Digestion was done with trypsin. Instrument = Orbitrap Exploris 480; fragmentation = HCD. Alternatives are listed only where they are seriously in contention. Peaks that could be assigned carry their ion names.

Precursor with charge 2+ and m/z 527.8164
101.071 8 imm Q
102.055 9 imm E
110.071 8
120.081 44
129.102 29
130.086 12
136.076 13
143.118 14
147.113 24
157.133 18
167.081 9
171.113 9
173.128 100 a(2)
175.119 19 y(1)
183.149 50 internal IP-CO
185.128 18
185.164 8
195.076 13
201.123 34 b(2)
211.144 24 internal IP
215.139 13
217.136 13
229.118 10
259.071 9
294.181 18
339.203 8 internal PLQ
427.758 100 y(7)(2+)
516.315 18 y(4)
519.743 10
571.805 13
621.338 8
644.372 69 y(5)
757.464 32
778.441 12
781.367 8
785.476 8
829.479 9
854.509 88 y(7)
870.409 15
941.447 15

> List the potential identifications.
{"SIPLQEIVR": 0.99}

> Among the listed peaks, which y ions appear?
y1, y4, y5 and y7.

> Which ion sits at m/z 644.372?
The peak at m/z 644.372 belongs to y(5), i.e. the last 5 residues (QEIVR), charge 1+.

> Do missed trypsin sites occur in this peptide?
Zero missed sites.